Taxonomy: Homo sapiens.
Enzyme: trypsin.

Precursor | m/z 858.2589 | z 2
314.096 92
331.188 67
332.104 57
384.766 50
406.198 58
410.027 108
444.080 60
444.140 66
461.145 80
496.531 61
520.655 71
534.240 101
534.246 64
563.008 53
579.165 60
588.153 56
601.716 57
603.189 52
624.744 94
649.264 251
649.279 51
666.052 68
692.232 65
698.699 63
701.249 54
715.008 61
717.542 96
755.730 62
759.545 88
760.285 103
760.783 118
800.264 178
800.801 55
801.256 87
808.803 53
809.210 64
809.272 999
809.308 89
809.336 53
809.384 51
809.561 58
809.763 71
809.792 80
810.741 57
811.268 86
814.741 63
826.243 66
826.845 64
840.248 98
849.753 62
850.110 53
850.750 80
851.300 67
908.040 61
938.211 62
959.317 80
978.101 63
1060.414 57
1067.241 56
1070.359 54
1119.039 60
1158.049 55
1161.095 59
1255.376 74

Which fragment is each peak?
534.240: y4 | 649.264: y5 +D | 959.317: y7 +T[Phospho]E | 1255.376: y9 +S[Phospho]E | 814.741: y12^2 +EDE | 332.104: b3 +SED | 461.145: b4 +E | 938.211: b7 +S[Phospho]ET[Phospho] | 1067.241: b8 +E | 760.285: y6-H2O | 1070.359: y8-H2O | 314.096: b3-H2O | 809.272: p-H3PO4^2 | 849.753: p-NH3^2

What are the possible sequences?
SEDES[Phospho]ET[Phospho]EDEEEK, 0.85 or S[Phospho]EDESET[Phospho]EDEEEK, 0.10

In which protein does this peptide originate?
DNA replication licensing factor MCM3 (MCM3, P25205), residues 668 to 680.

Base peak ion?
The ion p-H3PO4^2 accounts for m/z 809.272: the whole peptide after loss of phosphoric acid.

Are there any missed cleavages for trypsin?
No site was missed.